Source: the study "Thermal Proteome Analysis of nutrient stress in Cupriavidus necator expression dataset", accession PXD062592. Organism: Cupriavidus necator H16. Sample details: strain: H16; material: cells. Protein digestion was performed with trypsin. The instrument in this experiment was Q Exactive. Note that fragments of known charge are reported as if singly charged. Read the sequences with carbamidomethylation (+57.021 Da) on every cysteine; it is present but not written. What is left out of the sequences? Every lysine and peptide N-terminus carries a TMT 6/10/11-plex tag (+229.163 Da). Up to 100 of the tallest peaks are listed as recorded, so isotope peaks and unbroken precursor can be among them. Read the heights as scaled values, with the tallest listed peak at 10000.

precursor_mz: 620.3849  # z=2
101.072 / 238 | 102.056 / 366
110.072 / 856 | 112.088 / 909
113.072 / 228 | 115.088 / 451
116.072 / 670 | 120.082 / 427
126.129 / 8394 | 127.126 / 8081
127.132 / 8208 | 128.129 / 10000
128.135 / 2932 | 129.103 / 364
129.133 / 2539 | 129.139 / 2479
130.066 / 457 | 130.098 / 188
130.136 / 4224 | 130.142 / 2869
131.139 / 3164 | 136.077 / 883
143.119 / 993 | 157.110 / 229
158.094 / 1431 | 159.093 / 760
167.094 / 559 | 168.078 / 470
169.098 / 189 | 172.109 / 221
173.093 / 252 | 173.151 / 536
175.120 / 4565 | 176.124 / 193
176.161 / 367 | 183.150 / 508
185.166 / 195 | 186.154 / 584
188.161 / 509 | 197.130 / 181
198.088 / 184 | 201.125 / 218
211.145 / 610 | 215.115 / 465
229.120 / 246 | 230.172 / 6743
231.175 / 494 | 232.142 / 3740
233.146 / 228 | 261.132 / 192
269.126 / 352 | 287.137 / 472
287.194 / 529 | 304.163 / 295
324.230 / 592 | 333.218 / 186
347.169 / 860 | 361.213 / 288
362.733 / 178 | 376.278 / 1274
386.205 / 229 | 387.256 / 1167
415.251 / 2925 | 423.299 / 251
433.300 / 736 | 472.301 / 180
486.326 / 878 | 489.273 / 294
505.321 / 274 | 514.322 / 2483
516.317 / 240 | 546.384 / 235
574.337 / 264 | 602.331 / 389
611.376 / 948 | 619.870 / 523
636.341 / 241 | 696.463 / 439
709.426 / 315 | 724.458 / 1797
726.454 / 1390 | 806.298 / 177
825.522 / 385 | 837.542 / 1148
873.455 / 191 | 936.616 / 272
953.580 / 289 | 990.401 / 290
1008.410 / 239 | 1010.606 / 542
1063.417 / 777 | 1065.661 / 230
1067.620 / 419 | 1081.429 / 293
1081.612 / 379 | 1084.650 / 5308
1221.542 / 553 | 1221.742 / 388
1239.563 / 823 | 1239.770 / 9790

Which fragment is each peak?
175.120 is y1; 304.163 is y2; 516.317 is y4; 726.454 is y6; 825.522 is y7; 953.580 is y8; 287.194 is b1; 415.251 is b2; 514.322 is b3; 611.376 is b4; 724.458 is b5; 837.542 is b6; 936.616 is b7; 1065.661 is b8; 157.110 is y1-H2O; 158.094 is y1-NH3; 287.137 is y2-NH3; 386.205 is y3-NH3; 709.426 is y6-NH3; 387.256 is a2; 486.326 is a3; 696.463 is a5; 1239.770 is p; 324.230 is int(PIL); 423.299 is int(VPIL); 101.072 is imm. Q; 102.056 is imm. E; 112.088 is imm. R-NH3; 230.172 is intact tag; 126.129 is tag reporter; 127.126 is tag reporter; 127.132 is tag reporter; 128.129 is tag reporter; 128.135 is tag reporter; 129.133 is tag reporter; 129.139 is tag reporter; 130.136 is tag reporter; 130.142 is tag reporter; 131.139 is tag reporter; 176.124 is y1 M+1; 231.175 is intact tag M+1

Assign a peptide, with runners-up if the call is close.
GQVPILVER (confidence 99%)